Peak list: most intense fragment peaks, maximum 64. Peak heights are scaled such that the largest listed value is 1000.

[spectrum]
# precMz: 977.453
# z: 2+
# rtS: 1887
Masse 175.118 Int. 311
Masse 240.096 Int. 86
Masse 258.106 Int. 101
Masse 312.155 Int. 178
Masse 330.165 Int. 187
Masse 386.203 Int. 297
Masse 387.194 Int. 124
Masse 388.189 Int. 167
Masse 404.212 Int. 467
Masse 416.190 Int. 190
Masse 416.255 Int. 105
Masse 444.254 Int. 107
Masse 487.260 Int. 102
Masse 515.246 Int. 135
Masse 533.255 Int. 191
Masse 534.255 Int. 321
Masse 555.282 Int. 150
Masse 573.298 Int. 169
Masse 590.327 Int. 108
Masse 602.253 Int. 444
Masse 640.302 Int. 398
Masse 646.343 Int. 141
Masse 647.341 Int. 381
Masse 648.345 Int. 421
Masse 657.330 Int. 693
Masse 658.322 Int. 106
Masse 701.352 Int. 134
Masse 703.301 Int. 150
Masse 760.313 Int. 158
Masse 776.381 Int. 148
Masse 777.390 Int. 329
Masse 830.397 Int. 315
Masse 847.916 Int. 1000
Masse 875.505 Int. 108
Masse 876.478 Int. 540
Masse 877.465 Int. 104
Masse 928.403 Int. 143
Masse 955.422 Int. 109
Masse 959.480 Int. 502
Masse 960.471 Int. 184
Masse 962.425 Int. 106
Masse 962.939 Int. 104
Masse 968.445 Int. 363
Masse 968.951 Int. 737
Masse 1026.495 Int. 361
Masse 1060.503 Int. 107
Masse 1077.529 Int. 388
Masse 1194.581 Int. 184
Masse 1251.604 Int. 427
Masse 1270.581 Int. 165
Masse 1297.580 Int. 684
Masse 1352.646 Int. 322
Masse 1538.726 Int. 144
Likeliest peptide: SGDRGETGPAGPSGAP(+15.99)GP(+15.99)AGAR - low, 40%
Ions assigned: y1 at 175.118, b4 at 416.190, y5 at 487.260, b6 at 602.253, y7-NH3 at 640.302, y7 at 657.330, b7 at 703.301, b8 at 760.313, y19++ at 847.916, b10 at 928.403, parent-H2O++ at 968.445, parent-NH3++ at 968.951, y12 at 1026.495, y14 at 1194.581, y15 at 1251.604, b15 at 1297.580, y16 at 1352.646, y18 at 1538.726

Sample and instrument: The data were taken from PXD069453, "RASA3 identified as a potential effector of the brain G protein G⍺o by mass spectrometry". The sample was prepared from Mus musculus. Experimental condition: material: whole brain lysate immunoprecipitate; treatment: anti-Gαo IP, GDP; dose: 100 µM nucleotide; extract: gel plug in-gel tryptic digest. The protease used was trypsin. Measured on Q Exactive Plus.